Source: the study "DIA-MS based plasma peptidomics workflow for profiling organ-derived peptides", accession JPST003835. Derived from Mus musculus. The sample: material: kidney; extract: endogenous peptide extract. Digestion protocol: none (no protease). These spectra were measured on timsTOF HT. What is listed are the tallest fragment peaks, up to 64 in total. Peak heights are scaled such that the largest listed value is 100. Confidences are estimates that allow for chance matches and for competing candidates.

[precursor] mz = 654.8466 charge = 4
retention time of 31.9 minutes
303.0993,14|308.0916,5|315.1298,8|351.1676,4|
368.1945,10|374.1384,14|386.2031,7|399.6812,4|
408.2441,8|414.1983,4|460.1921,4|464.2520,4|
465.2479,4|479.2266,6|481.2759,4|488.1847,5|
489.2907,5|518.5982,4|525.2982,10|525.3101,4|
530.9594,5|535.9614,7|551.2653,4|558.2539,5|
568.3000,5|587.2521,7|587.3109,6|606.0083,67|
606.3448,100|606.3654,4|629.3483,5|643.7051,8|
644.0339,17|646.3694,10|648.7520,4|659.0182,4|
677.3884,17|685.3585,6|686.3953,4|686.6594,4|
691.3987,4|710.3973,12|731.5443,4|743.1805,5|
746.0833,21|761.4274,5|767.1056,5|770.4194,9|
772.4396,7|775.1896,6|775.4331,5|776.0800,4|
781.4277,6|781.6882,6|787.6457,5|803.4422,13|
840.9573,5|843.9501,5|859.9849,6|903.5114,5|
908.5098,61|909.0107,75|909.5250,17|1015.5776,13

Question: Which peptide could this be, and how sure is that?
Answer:
#1 [Acetyl]-MEANVTIPIWQNKPHGAARSVVR | 90%

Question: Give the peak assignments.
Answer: 606.3448 y(16)^3+ isotope | 909.0107 y(16)^2+ isotope | 606.0083 y(16)^3+ | 908.5098 y(16)^2+ | 644.0339 y(17)^3+ isotope | 677.3884 y(18)^3+ | 303.0993 b(2) | 374.1384 b(3) | 803.4422 y(14)^2+ | 1015.5776 y(18)^2+ | 710.3973 y(13)^2+ | 646.3694 y(12)^2+ | 525.2982 y(10)^2+ | 315.1298 internal EAN | 643.7051 y(17)^3+ | 408.2441 y(8)^2+ | 386.2031 internal ANVT | 587.2521 b(5) | 535.9614 y(14)^3+ | 859.9849 y(15)^2+ | 488.1847 b(4) | 414.1983 internal EANV